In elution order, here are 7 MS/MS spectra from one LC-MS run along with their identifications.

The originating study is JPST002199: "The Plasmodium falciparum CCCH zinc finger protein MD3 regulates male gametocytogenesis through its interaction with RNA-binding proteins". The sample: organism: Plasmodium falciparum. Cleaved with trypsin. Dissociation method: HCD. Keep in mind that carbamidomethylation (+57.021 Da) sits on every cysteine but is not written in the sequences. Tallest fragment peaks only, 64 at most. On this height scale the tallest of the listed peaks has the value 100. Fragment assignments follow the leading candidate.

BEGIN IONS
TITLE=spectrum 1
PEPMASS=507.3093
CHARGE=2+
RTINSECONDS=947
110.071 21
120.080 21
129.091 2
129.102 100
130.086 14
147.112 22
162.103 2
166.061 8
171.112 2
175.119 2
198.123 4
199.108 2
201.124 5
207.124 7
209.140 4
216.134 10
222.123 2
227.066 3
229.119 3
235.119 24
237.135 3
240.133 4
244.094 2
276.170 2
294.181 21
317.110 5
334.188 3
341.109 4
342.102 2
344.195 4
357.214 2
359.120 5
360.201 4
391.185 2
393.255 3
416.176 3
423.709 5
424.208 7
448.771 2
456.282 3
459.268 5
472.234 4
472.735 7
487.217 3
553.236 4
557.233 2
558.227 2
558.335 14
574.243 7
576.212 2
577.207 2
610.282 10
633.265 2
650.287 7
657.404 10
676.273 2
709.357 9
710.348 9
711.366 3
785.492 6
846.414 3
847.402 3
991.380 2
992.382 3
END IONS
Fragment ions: y5 at 558.34, y6 at 657.40, y7 at 785.49, y4 at 459.27, a2 at 201.12, y3 at 360.20, y7²⁺ at 393.26, b4 at 456.28, b2 at 229.12, b3 at 357.21, y8-H2O²⁺ at 448.77, y1 at 175.12
Best match: VEKVVVGQR - highly likely
Mods: none
Chemical formula: C44H80N14O13
Intensity explained: 13%
Likely co-fragmented peptide: SKQDDPHVSNDFK [z=3] - y1 at 147.11, b2 at 216.13, y2 at 294.18, b3 at 344.20, b5 at 574.24, y5 at 610.28, y6 at 709.36, y7 at 846.41

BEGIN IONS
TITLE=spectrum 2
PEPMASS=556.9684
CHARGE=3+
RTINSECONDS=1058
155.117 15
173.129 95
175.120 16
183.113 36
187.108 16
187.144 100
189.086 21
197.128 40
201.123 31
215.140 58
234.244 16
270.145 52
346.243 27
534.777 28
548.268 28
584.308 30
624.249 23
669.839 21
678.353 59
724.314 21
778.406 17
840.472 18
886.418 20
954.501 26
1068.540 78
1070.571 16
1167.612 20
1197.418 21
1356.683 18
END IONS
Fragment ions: a2 at 187.14, internal-TV-CO at 173.13, y9 at 1068.54, y12²⁺ at 678.35, b2 at 215.14, b2-H2O at 197.13, internal-TV-H2O at 183.11, internal-TV at 201.12, y10²⁺ at 584.31, y9²⁺ at 534.78, y3 at 346.24, y8 at 954.50, internal-ST at 189.09, y12-NH3²⁺ at 669.84, y10 at 1167.61, y7 at 840.47, y14²⁺ at 778.41, internal-VS at 187.11
Best match: ITVSTVNNEEHVAKK - almost certain
Mods: none
Chemical formula: C71H121N21O25
Intensity explained: 75%

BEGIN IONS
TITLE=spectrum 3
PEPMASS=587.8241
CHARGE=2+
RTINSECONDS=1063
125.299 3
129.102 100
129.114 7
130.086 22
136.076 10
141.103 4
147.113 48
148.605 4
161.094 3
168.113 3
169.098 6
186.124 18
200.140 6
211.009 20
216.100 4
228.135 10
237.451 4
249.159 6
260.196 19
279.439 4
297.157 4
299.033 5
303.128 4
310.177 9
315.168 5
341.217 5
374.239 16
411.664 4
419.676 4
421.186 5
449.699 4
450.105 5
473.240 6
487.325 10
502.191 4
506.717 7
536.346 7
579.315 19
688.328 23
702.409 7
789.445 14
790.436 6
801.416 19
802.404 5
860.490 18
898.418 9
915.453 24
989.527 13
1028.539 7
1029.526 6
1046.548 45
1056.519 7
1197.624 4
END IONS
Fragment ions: y1-H2O at 129.10, y1 at 147.11, y10 at 1046.55, b9 at 915.45, b7 at 688.33, y1-NH3 at 130.09, p-NH3²⁺ at 579.32, b8 at 801.42, y2 at 260.20, y8 at 860.49, b2 at 186.12, y3 at 374.24, y7 at 789.45, y9 at 989.53, internal-LN at 228.14, y4 at 487.33, b9-NH3 at 898.42, b10 at 1028.54, y6 at 702.41, b2-NH3 at 169.10, y10-NH3 at 1029.53, internal-LN-CO at 200.14, b5 at 473.24, internal-LNL at 341.22, b3 at 315.17, b3-H2O at 297.16, internal-SQ at 216.10, internal-SSQ at 303.13, b2-H2O at 168.11
Best match: KGEASSQLNLK - almost certain
Mods: none
Chemical formula: C49H87N15O18
Intensity explained: 78%

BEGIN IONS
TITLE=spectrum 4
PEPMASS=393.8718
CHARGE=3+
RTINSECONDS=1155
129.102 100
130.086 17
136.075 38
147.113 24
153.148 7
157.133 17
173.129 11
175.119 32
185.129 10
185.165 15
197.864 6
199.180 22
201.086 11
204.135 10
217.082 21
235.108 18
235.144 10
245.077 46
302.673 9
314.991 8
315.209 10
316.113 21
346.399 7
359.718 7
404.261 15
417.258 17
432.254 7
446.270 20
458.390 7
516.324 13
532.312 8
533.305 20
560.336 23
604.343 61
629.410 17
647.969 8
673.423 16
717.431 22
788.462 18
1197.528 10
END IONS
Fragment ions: y5 at 604.34, y1 at 175.12, y6 at 717.43, internal-DEA at 316.11, y4 at 533.31, y7 at 788.46, a2 at 235.11, y3 at 404.26, y5²⁺ at 302.67
Best match: FDEAIAETKR - almost certain
Mods: none
Chemical formula: C51H82N14O18
Intensity explained: 28%

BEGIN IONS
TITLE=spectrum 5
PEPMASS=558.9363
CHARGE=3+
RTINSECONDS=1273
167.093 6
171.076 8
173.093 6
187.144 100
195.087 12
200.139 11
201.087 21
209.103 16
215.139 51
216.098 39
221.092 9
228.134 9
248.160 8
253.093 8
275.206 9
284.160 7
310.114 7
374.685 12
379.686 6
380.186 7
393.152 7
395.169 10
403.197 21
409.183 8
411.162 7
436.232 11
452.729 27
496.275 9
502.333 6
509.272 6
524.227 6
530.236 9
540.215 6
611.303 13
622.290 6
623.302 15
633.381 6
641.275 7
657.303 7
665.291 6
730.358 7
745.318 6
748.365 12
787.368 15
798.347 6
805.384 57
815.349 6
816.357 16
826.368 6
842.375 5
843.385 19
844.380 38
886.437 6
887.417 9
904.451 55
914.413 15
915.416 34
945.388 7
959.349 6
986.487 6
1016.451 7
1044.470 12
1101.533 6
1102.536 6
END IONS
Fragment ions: b2 at 216.10, y13²⁺ at 787.37, y2 at 275.21, y12²⁺ at 730.36, y9 iso1 at 1102.54, y11-NH3²⁺ at 665.29, y5 at 633.38, y9 at 1101.53, y4 at 502.33
Best match: TNINMDDTHMNIKK - highly likely
Mods: none
Chemical formula: C68H115N21O24S2
Intensity explained: 11%

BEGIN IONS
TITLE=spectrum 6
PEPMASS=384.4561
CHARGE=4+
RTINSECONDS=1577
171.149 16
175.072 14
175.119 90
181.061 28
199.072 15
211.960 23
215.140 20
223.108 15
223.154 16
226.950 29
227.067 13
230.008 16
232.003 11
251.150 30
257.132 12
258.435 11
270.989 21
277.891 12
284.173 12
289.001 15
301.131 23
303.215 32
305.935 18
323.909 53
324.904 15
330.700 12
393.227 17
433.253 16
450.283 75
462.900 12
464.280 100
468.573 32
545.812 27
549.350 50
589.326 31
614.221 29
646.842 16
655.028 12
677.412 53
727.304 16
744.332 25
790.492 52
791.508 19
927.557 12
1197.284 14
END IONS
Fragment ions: y7²⁺ at 464.28, y1 at 175.12, y3 at 450.28, y5 at 677.41, y6 at 790.49, y4 at 549.35, y2 at 303.22, y9²⁺ at 589.33, internal-HL at 251.15, y8²⁺ at 545.81, internal-YH at 301.13, a2 at 215.14, y9³⁺ at 393.23, internal-HL-CO at 223.15, y10²⁺ at 646.84, y3-NH3 at 433.25, b6-H2O at 727.30, y5-NH3²⁺ at 330.70, y7 at 927.56
Best match: LEDSYHLQVFKR - almost certain
Mods: none
Chemical formula: C70H107N19O20
Intensity explained: 58%

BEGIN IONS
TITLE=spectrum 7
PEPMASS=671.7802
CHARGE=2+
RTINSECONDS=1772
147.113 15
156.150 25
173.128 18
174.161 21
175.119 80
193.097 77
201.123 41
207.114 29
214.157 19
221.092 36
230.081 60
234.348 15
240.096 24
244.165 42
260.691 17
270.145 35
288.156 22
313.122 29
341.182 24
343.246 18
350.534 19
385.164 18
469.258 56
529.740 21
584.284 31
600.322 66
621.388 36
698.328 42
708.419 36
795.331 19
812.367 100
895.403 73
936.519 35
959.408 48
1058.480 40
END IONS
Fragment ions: y6 at 812.37, y1 at 175.12, a2 at 193.10, y7-CH4SO at 895.40, y3 at 469.26, y7 at 959.41, y5 at 698.33, b2 at 221.09, y4 at 584.28, y6-NH3 at 795.33
Best match: GYYM[+15.9949]NNDFFR - almost certain
Mods: oxidation on M4
Chemical formula: C61H79N15O18S
Intensity explained: 44%